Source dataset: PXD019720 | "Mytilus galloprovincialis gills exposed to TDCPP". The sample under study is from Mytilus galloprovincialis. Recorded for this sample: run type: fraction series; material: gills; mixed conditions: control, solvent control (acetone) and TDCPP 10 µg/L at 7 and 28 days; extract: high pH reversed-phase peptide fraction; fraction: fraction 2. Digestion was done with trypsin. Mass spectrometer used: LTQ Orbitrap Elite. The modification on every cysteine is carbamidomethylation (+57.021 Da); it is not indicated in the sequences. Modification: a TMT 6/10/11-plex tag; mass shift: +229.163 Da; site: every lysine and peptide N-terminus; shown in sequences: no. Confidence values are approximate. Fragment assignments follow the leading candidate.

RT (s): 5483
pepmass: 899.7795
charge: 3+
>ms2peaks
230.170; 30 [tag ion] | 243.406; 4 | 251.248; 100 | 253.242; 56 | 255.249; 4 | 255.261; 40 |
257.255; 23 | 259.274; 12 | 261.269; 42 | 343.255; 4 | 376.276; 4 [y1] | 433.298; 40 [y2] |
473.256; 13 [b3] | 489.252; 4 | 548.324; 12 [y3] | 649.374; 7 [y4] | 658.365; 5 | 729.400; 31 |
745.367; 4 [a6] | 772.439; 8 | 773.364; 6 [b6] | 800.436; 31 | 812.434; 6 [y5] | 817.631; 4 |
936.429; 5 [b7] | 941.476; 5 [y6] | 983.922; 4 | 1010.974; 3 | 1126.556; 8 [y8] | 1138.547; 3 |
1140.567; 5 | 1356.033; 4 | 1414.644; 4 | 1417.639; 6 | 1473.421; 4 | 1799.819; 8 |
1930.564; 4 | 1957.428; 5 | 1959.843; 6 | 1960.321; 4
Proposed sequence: GADGNEYKYDNAEYTN(deam)GK
Probability correct: 99%
Modifications: deamidation on N16
Cleavages seen: 10 of 17
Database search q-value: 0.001
Residues the ladder does not order: G1-D3, G4-E6, K8-D10, N11-A12